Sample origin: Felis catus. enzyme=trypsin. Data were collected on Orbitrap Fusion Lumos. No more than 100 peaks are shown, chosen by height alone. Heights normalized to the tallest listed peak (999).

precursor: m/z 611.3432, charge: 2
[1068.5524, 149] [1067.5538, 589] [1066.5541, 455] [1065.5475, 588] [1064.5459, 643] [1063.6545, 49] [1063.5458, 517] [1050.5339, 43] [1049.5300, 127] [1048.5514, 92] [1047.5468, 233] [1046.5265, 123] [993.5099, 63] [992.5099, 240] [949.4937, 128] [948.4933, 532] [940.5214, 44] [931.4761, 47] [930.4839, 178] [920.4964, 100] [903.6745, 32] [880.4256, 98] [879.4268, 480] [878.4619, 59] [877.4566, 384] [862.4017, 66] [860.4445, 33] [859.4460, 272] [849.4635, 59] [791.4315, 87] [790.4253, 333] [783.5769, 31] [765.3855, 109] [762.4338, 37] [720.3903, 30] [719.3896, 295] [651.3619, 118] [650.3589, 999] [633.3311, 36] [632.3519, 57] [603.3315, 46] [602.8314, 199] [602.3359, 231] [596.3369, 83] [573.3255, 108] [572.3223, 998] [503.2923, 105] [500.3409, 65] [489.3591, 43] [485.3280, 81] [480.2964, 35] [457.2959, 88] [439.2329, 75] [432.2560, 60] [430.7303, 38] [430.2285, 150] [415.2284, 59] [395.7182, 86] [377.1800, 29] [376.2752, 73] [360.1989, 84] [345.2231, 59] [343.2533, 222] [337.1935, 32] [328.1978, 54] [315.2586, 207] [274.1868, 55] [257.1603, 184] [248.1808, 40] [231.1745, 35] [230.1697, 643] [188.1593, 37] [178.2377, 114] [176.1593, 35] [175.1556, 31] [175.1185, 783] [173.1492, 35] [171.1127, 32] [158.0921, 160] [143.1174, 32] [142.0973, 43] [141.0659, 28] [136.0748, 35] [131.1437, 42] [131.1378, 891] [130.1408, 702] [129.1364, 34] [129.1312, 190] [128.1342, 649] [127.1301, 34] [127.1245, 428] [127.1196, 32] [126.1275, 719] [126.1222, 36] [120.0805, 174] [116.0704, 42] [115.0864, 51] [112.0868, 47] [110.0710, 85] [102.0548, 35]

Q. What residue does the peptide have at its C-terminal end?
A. R, arginine.

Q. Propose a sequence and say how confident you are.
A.
#1 (tmt)-LNDFASAVR (confidence 99%)

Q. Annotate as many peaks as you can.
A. 650.36 (y6), 572.32 (b3), 131.14 (tag reporter), 175.12 (y1), 126.13 (tag reporter), 130.14 (tag reporter), 128.13 (tag reporter), 230.17 (intact tag), 948.49 (b7), 879.43 (y8), 127.12 (tag reporter), 877.46 (b6), 790.43 (b5), 719.39 (b4), 859.45 (b6-H2O), 602.34 (precursor-H2O^2), 343.25 (b1), 315.26 (a1), 129.13 (tag reporter), 257.16 (y2-NH3), 930.48 (b7-H2O), 120.08 (imm(F)), 158.09 (y1-NH3), 949.49 (b7+i), 651.36 (y6+i), 765.39 (y7), 573.33 (b3+i), 503.29 (y5), 920.50 (a7), 880.43 (y8+i), 457.30 (b2), 791.43 (b5+i), 862.40 (y8-NH3), 432.26 (y4), 415.23 (y4-NH3), 849.46 (a6), 345.22 (y3), 878.46 (b6+i), 632.35 (y6-H2O), 274.19 (y2), 328.20 (y3-NH3), 112.09 (imm(R-NH3)), 131.14 (tag reporter), 762.43 (a5), 633.33 (y6-NH3), 126.12 (tag reporter), 231.17 (intact tag+i), 127.13 (tag reporter), 129.14 (tag reporter), 860.44 (b6-H2O+i), 171.11 (int(AV)), 127.12 (tag reporter), 143.12 (int(AV-CO)), 720.39 (b4+i), 377.18 (int(FASA))